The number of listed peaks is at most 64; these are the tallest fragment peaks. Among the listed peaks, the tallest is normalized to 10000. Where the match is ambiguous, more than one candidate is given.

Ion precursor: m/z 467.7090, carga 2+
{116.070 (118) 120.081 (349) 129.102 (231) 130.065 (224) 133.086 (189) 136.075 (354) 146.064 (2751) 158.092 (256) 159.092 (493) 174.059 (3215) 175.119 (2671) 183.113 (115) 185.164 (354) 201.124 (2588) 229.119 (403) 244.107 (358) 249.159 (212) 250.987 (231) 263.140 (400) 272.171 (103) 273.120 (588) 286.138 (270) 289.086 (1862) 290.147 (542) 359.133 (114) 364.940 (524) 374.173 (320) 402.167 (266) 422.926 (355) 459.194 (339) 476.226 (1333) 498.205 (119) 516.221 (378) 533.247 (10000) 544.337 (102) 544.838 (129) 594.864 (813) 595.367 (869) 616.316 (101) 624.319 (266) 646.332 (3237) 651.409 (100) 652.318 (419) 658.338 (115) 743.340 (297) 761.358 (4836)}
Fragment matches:
y4	533.247
y6	761.358
y5	646.332
b1	174.059
a1	146.064
y1	175.119
int(DL-CO)	201.124
b2	289.086
y3	476.226
y2-NH3	273.120
y2	290.147
imm W	159.092
int(DL)	229.119
y4-NH3	516.221
int(GW)	244.107
b4	459.194
a3	374.173
int(DLG)	286.138
b3	402.167
y1-NH3	158.092
int(GWD)	359.133
Candidate sequences:
1) [Acetyl]-MDLGWDR (0.99)
Theoretical neutral mass: 933.4015 Da; Explained intensity: 84%; Cleavages seen: 6 of 6; Order not fixed by the main ion series: none

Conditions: The sample material stems from Homo sapiens. The proteins were cleaved with trypsin. Ions fragmented via HCD.